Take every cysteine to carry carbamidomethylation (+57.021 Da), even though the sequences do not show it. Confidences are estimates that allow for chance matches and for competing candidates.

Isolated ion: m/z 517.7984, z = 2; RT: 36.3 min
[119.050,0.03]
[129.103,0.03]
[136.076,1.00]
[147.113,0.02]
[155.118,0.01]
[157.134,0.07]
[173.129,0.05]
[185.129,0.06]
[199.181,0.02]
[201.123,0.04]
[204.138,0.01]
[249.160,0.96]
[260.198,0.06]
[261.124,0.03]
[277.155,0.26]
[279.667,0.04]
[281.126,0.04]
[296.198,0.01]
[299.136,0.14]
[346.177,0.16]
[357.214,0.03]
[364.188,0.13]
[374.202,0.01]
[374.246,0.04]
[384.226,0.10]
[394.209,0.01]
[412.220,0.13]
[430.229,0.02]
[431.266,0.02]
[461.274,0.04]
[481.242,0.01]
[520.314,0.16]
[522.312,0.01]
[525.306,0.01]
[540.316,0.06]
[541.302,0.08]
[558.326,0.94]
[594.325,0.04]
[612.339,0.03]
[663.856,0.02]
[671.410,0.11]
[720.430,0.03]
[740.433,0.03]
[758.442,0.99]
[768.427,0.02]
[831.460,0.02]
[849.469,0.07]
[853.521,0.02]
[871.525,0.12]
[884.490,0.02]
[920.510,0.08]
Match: YLSLPSNLK
Reliability: 0.99
Alternatives: none
Calculated mass: 1033.5808 Da
Matched intensity: 85%
Backbone bonds with an ion: 7 of 8
Order taken from the database: S6-N7
Marked peaks:
- 136.076: immonium Y
- 758.442: y7
- 249.160: a2
- 558.326: y5
- 277.155: b2
- 346.177: b3-H2O
- 299.136: internal PSN
- 412.220: internal LPSN
- 364.188: b3
- 871.525: y8
- 671.410: y6
- 541.302: y5-NH3
- 260.198: y2
- 540.316: y5-H2O
- 173.129: internal LS-CO
- 461.274: y4
- 281.126: internal PSN-H2O
- 201.123: internal LS
- 279.667: y5++
- 129.103: y1-H2O
- 740.433: y7-H2O
- 357.214: y3-NH3
- 147.113: y1
- 853.521: y8-H2O

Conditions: Material from Homo sapiens was analysed. Fragmentation used: HCD.